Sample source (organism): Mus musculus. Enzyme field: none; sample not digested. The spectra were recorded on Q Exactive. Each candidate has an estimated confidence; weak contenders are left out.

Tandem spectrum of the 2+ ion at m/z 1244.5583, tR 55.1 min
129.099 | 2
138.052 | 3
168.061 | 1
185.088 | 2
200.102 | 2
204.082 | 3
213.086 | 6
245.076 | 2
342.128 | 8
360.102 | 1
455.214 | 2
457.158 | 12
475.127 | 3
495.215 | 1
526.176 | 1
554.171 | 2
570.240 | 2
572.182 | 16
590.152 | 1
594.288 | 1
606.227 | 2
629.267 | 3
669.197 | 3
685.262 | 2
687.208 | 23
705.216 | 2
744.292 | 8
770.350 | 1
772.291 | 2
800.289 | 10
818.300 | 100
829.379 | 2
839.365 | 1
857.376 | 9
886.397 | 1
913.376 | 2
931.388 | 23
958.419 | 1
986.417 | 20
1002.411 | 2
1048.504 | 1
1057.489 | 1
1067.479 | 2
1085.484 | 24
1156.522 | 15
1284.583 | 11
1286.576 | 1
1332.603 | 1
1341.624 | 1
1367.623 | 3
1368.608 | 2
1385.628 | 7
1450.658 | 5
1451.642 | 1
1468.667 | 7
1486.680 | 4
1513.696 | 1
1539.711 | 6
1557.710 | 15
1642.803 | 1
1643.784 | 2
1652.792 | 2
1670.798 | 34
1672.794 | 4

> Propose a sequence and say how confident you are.
AQYEHDLEVAQTTALPDEDDDL
Conf.: 99%

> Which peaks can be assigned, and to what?
| m/z | ion |
|---|---|
| 818.300 | y7 |
| 1670.798 | b15 |
| 1085.484 | b9 |
| 931.388 | y8 |
| 687.208 | int PDEDDD |
| 986.417 | b8 |
| 572.182 | int PDEDD |
| 1557.710 | b14 |
| 1156.522 | b10 |
| 457.158 | int PDED |
| 1284.583 | b11 |
| 800.289 | y7-H2O |
| 857.376 | b7 |
| 342.128 | int PDE |
| 744.292 | b6 |
| 1468.667 | b13-H2O |
| 1385.628 | b12 |
| 1539.711 | b14-H2O |
| 213.086 | int PD |
| 1486.680 | b13 |
| 629.267 | b5 |
| 1367.623 | b12-H2O |
| 475.127 | int DEDD |
| 1067.479 | b9-H2O |
| 606.227 | y5 |
| 1652.792 | b15-H2O |
| 829.379 | a7 |
| 913.376 | y8-H2O |
| 1002.411 | y9 |
| 200.102 | b2 |
| 1368.608 | b12-NH3 |
| 455.214 | int LPDE |
| 245.076 | int DE |
| 1057.489 | a9 |
| 958.419 | a8 |
| 1642.803 | a15 |
| 360.102 | int DED |
| 495.215 | int EHDL |
| 770.350 | b14-H2O++ |
| 839.365 | b7-H2O |

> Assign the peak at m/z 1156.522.
mz=1156.522; ion=b10; description=the first 10 residues (AQYEHDLEVA), charge 1+